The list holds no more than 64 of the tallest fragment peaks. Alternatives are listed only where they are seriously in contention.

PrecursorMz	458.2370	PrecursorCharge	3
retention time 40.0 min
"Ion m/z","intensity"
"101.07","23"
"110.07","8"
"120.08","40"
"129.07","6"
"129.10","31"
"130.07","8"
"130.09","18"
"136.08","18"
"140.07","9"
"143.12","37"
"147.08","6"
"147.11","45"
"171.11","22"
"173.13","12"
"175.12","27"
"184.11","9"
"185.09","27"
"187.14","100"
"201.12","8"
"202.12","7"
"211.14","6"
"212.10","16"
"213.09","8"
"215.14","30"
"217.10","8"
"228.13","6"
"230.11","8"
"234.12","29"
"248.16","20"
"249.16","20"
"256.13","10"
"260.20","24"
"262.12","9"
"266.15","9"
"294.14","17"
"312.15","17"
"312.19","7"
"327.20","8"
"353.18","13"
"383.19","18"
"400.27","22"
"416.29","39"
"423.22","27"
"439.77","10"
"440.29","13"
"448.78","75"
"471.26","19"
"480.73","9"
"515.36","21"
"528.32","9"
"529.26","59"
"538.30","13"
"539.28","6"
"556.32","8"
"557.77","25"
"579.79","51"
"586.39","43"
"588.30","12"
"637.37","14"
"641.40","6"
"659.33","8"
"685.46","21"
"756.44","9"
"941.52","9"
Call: TLTPDQWARER
Posterior probability: 0.99
Modified residues: none | Formula: C59H93N19O19 | Calculated mass: 1371.6895 Da | Bonds covered: 6 of 10 | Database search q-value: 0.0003
Fragment annotation:
immonium Q 101.07
y1 175.12
a2 187.14
b2 215.14
y4^2 266.15
int. LTP 312.19
y8^3 353.18
y6^2 423.22
y7^2 480.73
y8^2 529.26
y9^2 579.79

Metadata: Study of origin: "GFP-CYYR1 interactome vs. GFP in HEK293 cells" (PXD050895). Organism(s): Homo sapiens. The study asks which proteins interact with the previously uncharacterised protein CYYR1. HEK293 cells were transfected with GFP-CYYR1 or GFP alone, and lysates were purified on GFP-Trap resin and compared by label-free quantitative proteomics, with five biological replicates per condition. Digestion was done with trypsin. Run on Q Exactive HF-X, fragmented with HCD.